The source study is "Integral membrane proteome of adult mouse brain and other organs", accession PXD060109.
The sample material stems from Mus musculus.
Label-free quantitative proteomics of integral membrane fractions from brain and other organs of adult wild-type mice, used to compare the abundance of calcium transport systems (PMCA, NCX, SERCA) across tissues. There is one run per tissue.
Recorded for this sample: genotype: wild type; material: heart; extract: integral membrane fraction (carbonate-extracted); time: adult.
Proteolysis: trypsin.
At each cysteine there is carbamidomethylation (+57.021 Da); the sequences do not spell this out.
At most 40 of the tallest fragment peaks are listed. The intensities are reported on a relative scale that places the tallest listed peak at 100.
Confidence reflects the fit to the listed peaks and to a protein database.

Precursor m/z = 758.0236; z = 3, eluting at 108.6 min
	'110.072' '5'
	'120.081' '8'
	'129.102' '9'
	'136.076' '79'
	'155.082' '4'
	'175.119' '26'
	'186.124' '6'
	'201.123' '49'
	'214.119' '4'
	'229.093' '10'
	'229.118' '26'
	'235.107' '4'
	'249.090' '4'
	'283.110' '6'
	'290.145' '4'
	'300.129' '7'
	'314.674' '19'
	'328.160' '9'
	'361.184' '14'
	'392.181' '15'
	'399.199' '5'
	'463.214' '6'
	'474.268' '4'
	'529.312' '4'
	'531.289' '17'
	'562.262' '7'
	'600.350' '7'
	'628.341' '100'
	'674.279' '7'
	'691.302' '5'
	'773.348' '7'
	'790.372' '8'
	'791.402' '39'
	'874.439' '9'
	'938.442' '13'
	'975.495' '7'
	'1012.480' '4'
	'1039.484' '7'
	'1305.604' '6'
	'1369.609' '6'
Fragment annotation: 175.119 y1, 290.145 y2, 361.184 y3, 474.268 y4, 531.289 y5, 628.341 y6, 314.674 y6 2+, 791.402 y7, 938.442 y8, 1039.484 y9, 1369.609 y13, 229.118 b2, 392.181 b3, 463.214 b4, 691.302 b6, 790.372 b7, 874.439 y8-CH4SO, 975.495 y9-CH4SO, 562.262 y10-NH3 2+, 1305.604 y13-CH4SO, 674.279 b6-NH3, 773.348 b7-NH3, 201.123 a2, 155.082 internal-PG, 186.124 internal-NV-CO, 214.119 internal-NV, 229.093 internal-NN, 235.107 internal-YA, 249.090 internal-TM[+15.9949], 300.129 internal-ANN, 328.160 internal-NNV, 399.199 internal-ANNV, 136.076 imm. Y
Top hit: DLYANNVLS[+27.9949]GGTTM[+15.9949]YPGIADR (low); DLYANNVLSGGT[+27.9949]TM[+15.9949]YPGIADR (very low)
The peaks do not settle the modification site.
Neutral mass: 2271.049 Da